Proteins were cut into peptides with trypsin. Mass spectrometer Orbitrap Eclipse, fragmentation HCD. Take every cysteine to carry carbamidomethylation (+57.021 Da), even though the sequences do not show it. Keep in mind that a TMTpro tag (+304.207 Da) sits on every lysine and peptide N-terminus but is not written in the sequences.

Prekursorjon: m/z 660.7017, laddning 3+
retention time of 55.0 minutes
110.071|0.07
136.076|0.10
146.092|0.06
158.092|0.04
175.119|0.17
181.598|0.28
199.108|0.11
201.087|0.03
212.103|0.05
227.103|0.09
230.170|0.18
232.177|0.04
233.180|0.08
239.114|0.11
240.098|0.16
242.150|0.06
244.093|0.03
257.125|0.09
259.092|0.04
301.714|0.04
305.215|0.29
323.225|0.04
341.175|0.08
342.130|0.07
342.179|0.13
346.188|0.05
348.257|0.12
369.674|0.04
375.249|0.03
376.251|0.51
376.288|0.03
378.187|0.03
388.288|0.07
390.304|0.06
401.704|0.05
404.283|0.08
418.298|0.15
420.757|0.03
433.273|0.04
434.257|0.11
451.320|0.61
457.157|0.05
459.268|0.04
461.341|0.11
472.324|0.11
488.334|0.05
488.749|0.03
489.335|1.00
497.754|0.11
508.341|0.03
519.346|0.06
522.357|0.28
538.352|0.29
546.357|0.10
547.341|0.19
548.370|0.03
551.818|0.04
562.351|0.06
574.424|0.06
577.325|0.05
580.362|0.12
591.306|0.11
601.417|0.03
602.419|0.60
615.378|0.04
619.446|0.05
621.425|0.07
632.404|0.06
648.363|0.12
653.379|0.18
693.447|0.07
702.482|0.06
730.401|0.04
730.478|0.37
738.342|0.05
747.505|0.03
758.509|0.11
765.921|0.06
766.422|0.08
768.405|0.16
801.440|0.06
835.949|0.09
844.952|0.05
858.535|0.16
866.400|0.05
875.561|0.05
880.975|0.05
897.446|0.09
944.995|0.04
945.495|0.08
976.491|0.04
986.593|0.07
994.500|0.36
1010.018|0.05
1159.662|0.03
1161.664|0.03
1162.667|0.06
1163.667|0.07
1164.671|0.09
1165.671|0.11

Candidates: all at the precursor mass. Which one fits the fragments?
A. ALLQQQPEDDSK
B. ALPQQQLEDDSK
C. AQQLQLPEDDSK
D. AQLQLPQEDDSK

A, that is, ALLQQQPEDDSK.

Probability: 99%
Explained peaks:
199.108 int(PE-CO)
227.103 int(PE)
242.150 int(LQ)
257.125 int(QQ)
305.215 cleaved tag
342.130 int(PED)
348.257 a1
376.251 b1
451.320 y1
457.157 int(PEDD)
461.341 a2
488.749 y6-H2O^2
489.335 b2
497.754 y6^2
538.352 y2
574.424 a3
602.419 b3
653.379 y3
702.482 a4
730.478 b4
768.405 y4
858.535 b5
897.446 y5
976.491 y6-H2O
986.593 b6
994.500 y6